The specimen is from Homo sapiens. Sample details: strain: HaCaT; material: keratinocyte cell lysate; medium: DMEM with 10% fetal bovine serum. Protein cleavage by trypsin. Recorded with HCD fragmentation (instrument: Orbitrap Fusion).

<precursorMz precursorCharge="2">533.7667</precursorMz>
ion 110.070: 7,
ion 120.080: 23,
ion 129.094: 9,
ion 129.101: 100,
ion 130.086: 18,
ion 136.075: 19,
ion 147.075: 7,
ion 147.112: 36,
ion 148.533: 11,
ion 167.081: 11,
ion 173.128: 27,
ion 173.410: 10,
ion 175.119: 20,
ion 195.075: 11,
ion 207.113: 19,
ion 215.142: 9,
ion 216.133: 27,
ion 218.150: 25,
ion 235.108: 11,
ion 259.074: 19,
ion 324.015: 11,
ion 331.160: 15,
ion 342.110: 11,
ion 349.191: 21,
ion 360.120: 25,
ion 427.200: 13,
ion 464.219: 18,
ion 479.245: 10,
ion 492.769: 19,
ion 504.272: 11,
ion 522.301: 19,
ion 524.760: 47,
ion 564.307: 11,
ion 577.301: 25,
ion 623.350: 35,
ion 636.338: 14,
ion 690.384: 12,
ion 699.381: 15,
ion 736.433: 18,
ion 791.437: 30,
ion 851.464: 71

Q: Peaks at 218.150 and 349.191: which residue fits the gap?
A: Observed difference: 131.041. Matching residue: methionine (M). Residue mass: 131.040.

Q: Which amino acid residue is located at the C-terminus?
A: It is lysine (K).

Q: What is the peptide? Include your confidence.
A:
#1 QM(ox)TLLDMAK, 99%

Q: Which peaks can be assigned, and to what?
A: 129.101 y1-H2O | 130.086 y1-NH3 | 147.112 y1 | 218.150 y2 | 259.074 b2-NH3 | 349.191 y3 | 360.120 b3-NH3 | 464.219 y4 | 524.760 precursor-H2O++ | 577.301 y5 | 690.384 y6 | 791.437 y7

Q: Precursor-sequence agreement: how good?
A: Calculated m/z: 533.7672; error: -0.9 ppm.